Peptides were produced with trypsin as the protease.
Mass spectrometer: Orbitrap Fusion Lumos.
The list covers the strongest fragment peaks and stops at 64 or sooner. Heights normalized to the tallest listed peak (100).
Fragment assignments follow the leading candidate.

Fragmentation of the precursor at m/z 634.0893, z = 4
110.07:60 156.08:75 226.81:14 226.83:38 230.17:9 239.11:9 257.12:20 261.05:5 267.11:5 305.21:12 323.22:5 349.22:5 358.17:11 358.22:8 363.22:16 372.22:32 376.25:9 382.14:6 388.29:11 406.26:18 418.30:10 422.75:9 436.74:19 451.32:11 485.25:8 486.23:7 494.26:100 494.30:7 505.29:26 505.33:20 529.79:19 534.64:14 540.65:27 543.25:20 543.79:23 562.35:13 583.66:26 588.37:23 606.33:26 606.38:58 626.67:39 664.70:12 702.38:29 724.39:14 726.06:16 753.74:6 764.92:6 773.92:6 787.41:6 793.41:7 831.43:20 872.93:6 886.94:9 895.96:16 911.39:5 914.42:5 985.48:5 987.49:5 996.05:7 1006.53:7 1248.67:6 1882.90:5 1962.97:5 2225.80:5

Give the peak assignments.
b6^2+ (494.26), y1 (156.08), immonium H (110.07), b3 (606.38), b11^3+ (626.67), b4^2+ (372.22), b14^3+ (702.38), b9^3+ (540.65), b10^3+ (583.66), b3-H2O (588.37), b7^2+ (543.79), y2 (257.12), y6 (543.25), y13^2+ (831.43), b2 (505.33), b5^2+ (436.74), b1 (406.26), b15^3+ (726.06), y14^2+ (895.96), b4-H2O^2+ (363.22), y11^2+ (724.39), int. K[TMTpro]E (562.35), whole tag (305.21), y3 (358.17), y14-H2O^2+ (886.94), y2-H2O (239.11), b6-H2O^2+ (485.25), b12^2+ (996.05), y5 (486.23), y12^2+ (773.92), y12-H2O^2+ (764.92), int. HED (382.14), int. HE (267.11), y9 (914.42)

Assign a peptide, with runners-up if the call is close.
[TMTpro]-TVTHEDVTK[TMTpro]EELGGATTH
Probability correct: 99%
Lower-ranked matches: none

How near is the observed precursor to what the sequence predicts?
We calculate m/z 634.0902, so the error is -1.4 ppm.

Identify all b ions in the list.
b1, b2, b3, b4, b5, b6, b7, b9, b10, b11, b12, b14 and b15.